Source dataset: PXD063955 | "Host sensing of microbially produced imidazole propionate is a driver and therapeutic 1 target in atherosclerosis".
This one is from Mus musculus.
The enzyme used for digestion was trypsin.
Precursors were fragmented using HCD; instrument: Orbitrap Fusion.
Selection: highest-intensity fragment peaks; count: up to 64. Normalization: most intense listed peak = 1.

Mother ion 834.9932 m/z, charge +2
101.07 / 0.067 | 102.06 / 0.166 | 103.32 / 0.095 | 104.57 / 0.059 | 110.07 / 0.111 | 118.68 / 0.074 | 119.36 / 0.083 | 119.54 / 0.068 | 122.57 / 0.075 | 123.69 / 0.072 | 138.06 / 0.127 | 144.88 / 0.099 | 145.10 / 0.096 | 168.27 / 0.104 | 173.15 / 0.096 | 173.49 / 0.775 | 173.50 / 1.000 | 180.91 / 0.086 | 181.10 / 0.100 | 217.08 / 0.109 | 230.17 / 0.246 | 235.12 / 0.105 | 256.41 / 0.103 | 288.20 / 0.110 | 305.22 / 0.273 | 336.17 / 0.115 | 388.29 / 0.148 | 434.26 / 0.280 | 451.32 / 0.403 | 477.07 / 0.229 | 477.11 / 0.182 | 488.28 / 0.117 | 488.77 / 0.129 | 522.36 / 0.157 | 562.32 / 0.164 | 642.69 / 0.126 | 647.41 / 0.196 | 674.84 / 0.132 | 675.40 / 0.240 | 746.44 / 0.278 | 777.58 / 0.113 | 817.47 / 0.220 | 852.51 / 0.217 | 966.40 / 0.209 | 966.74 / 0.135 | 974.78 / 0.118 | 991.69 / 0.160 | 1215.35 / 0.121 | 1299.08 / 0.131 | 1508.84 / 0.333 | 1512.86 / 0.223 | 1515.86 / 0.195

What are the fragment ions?
451.32 y1 | 522.36 y2 | 852.51 y5 | 434.26 b1 | 562.32 b3 | 675.40 b4 | 746.44 b5 | 817.47 b6 | 647.41 a4 | 101.07 imm. Q | 102.06 imm. E | 305.22 cleaved tag

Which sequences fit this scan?
(tmtpro)-EAGIAATQTAK(tmtpro) [very high, 99%]

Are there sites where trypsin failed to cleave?
There are none.